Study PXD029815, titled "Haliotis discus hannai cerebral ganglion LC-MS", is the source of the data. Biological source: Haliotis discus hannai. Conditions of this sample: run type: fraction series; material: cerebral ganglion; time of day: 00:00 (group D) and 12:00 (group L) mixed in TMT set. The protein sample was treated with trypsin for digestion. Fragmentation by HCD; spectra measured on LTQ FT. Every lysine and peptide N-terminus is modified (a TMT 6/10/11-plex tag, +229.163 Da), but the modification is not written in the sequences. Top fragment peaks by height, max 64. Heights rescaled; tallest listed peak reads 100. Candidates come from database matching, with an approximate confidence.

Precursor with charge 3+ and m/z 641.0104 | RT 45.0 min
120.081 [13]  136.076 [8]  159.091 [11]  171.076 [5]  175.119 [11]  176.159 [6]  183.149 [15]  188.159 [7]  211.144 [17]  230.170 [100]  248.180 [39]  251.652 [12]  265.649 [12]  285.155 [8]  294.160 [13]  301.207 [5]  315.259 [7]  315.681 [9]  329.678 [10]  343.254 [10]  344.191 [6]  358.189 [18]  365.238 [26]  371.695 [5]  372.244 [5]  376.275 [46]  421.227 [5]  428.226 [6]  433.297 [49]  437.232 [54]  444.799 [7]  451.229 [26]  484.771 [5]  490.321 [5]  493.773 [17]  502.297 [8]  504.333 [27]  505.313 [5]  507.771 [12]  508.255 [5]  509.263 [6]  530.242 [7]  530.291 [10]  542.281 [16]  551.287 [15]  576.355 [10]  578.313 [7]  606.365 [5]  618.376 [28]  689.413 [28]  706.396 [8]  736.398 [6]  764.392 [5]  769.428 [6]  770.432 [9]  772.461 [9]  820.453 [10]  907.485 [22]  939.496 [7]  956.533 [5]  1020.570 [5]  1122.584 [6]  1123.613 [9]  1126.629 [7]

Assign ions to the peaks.
230.170 whole tag
433.297 y2
376.275 y1
689.413 y5
618.376 y4
504.333 y3
451.229 b6++
907.485 y7
358.189 b5++
542.281 b8-H2O++
551.287 b8++
294.160 b3++
265.649 b2++
507.771 b7++
159.091 imm W
329.678 b4++
530.291 b2
820.453 y6
136.076 imm Y
502.297 a2
285.155 b3-H2O++
428.226 int(AGWL)
1020.570 y8

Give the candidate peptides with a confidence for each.
1. HYGAGWLSMANAGK (very strong, 99%)

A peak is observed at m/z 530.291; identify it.
You are looking at b2 at m/z 530.291, which corresponds to the first 2 residues (HY), charge 1+.

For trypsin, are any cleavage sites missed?
No missed cleavages.